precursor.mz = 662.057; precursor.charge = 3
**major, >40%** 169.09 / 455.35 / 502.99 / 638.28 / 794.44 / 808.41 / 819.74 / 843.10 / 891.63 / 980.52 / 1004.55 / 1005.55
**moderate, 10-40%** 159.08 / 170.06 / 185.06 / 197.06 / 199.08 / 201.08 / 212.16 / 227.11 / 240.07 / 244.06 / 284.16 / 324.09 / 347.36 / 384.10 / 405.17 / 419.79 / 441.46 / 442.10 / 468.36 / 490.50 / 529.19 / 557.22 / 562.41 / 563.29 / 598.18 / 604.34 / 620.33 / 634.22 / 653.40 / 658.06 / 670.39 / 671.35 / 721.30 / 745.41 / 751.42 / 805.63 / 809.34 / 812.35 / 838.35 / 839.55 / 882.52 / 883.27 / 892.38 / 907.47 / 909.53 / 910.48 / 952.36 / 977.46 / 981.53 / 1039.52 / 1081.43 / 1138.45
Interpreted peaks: 347.36 -> b3; 384.10 -> b7(2+); 419.79 -> b8(2+); 455.35 -> b9(2+); 502.99 -> y9(2+); 620.33 -> y5; 658.06 -> y13(2+); 670.39 -> b6; 671.35 -> b6 iso1; 721.30 -> y6; 808.41 -> y7; 809.34 -> y7 iso1; 819.74 -> y16(2+); 838.35 -> b8 or b17-H2O(2+); 907.47 -> y8; 909.53 -> b9; 910.48 -> b9 iso1; 980.52 -> b10; 981.53 -> b10 iso1; 1004.55 -> y9; 1005.55 -> y9 iso1
Top candidate: K(+8.01)PLPPEPAAAPVSTSELK(+8.01)K(+8.01), probability 99%
Calculated monoisotopic mass: 1983.1467 Da | Intensity explained: 40% | Bond coverage: 10 of 18 | Protein match: Tyrosine-protein kinase BTK (BTK, Q06187) | Residues: 200-218 | Measured neutral mass: 1983.149 Da

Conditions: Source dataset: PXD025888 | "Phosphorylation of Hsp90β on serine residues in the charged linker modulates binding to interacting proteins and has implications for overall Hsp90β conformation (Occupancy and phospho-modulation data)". The biological source of the sample is Homo sapiens. Spectra from Orbitrap Fusion. Fragments were measured at unit resolution, so match them within 0.5 m/z.